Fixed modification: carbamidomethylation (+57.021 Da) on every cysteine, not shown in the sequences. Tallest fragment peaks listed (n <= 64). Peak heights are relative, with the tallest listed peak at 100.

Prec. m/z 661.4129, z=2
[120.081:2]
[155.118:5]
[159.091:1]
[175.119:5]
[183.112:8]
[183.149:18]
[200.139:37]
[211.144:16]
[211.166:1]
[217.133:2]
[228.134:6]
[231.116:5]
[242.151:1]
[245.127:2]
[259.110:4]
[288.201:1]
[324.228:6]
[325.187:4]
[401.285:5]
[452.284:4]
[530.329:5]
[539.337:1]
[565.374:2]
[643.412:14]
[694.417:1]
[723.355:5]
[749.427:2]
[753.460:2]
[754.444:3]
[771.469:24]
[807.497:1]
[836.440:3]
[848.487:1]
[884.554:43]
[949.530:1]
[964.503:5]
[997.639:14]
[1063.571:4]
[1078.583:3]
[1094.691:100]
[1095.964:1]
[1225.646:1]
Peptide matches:
  NLPLLQIELLR: 99%
Calculated monoisotopic mass: 1320.8129 Da; Precursor mass error: -1.3 ppm; Explained intensity: 84%; Bonds covered: 9 of 10; Precursor neutral mass: 1320.811 Da
Explained peaks:
[120.081:2] [unknown]
[155.118:5] [unknown]
[159.091:1] [unknown]
[175.119:5] [y1+]
[183.112:8] [unknown]
[183.149:18] [internal LP-CO]
[200.139:37] [a2+]
[211.144:16] [internal LP]
[211.166:1] [unknown]
[217.133:2] [unknown]
[228.134:6] [b2+]
[231.116:5] [unknown]
[242.151:1] [internal LQ]
[245.127:2] [unknown]
[259.110:4] [unknown]
[288.201:1] [y2+]
[324.228:6] [internal LPL]
[325.187:4] [b3+]
[401.285:5] [y3+]
[452.284:4] [internal PLLQ]
[530.329:5] [y4+]
[539.337:1] [y9-NH3++]
[565.374:2] [internal PLLQI]
[643.412:14] [y5+]
[694.417:1] [internal PLLQIE]
[723.355:5] [unknown]
[749.427:2] [unknown]
[753.460:2] [y6-H2O+]
[754.444:3] [y6-NH3+]
[771.469:24] [y6+]
[807.497:1] [unknown]
[836.440:3] [unknown]
[848.487:1] [unknown]
[884.554:43] [y7+]
[949.530:1] [unknown]
[964.503:5] [unknown]
[997.639:14] [y8+]
[1063.571:4] [unknown]
[1078.583:3] [unknown]
[1094.691:100] [y9+]
[1095.964:1] [unknown]
[1225.646:1] [unknown]

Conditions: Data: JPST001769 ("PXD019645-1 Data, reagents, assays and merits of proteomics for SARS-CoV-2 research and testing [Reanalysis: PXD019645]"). The enzyme used for digestion was trypsin. Source instrument: Orbitrap Fusion Lumos.